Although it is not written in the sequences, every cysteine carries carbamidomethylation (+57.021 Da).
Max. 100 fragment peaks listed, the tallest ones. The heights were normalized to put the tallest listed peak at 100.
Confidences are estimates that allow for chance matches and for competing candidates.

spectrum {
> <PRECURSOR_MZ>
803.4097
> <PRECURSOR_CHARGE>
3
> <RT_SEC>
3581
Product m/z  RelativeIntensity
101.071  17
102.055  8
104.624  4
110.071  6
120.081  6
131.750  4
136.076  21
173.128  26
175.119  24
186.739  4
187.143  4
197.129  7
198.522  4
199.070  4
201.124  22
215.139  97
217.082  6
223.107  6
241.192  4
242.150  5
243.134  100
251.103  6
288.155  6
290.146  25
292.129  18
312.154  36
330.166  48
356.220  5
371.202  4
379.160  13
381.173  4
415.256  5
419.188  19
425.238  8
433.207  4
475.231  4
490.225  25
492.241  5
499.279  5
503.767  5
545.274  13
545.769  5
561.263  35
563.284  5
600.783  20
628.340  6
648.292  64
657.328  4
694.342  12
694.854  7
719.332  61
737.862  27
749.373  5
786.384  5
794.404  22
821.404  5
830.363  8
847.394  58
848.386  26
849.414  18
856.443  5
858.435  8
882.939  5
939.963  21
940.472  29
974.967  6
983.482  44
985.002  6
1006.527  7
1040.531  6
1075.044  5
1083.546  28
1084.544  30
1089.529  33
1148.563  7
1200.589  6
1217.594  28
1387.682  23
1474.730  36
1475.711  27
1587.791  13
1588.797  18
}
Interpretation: LESLSYQLSGLQKQ(+0.98)ASAAEDRI
Probability correct: 0.90
Molecular formula: C103H170N28O38
Calculated monoisotopic mass: 2407.2231 Da
Precursor mass error: -6.6 ppm
Backbone bonds with an ion: 10 of 21
Protein match: Lamin-B2 (LMNB2, Q03252)
Residues: 314-335
Measured neutral mass: 2407.207 Da
Order not shown by the fragments: L1-E2, G10-L11, K13-I22
Annotated peaks: imm. Q = 101.071, imm. E = 102.055, imm. Y = 136.076, a2 = 215.139, b2 = 243.134, b3-H2O = 312.154, b3 = 330.166, internal-SYQ = 379.160, b4-H2O = 425.238, internal-LSYQ = 492.241, internal-LQKQ(+0.98) = 499.279, y10(2+) = 545.274, y11-NH3(2+) = 600.783, y6-NH3 = 657.328, y13(2+) = 694.342, y14(2+) = 737.862, y15(2+) = 794.404, b7 = 821.404, y16(2+) = 858.435, y17(2+) = 939.963, y17(2+)+i = 940.472, y18-NH3(2+) = 974.967, y18(2+) = 983.482, y20-NH3(2+) = 1075.044, y20(2+) = 1083.546, y10 = 1089.529, y11-NH3 = 1200.589, y11 = 1217.594, y13 = 1387.682, y14 = 1474.730, y15 = 1587.791, y15+i = 1588.797

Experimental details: The sample was sourced from Homo sapiens. The sample: extract: diGly (K-epsilon-GG) ubiquitin remnant enrichment; method: triplex SILAC (light/medium/heavy), basic reversed-phase fractionation, Q Exactive; silac mix: light DMSO, medium lenalidomide 1 uM, heavy lenalidomide 10 uM; fraction: 4. The method of fragmentation was HCD.